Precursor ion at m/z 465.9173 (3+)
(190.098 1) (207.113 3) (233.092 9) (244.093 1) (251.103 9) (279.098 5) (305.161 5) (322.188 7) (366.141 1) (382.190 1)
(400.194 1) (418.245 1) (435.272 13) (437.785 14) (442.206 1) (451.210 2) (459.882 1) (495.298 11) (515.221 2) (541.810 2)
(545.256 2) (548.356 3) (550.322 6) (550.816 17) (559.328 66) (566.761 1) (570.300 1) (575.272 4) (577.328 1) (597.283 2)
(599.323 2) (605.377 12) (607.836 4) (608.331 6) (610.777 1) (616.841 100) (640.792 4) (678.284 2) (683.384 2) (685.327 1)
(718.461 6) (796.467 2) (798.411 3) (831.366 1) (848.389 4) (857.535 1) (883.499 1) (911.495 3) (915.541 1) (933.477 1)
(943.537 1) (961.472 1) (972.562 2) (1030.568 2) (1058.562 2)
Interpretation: YDQDRLGIIFR 99%
Molecular formula: C63H98N18O18; Calculated mass: 1394.7306 Da; Error: -0.4 ppm; Explained intensity: 84%; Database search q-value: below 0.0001; Protein's organism: Chaetomium thermophilum; Stretches of unproven order: F10-R11
Fragment matches:
244.093 int(DQ)
251.103 a(2)
279.098 b(2)
305.161 y(2)-NH3
322.188 y(2)
400.194 int(QDR)
418.245 y(3)-NH3
435.272 y(3)
437.785 y(7)++
495.298 y(8)++
515.221 int(DQDR)
548.356 y(4)
550.322 y(9)-H2O++
550.816 y(9)-NH3++
559.328 y(9)++
605.377 y(5)
607.836 y(10)-H2O++
608.331 y(10)-NH3++
616.841 y(10)++
678.284 b(5)
718.461 y(6)
831.366 b(7)-NH3
848.389 b(7)
857.535 y(7)-NH3
933.477 a(8)
961.472 b(8)
972.562 y(8)-NH3

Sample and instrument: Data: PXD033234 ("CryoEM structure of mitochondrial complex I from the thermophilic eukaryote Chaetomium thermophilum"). Sample: Thermochaetoides thermophila. Sample conditions: material: purified mitochondrial complex I. Digestion of the proteins employed trypsin. The instrument in this experiment was Orbitrap Fusion Lumos; ions were fragmented by HCD.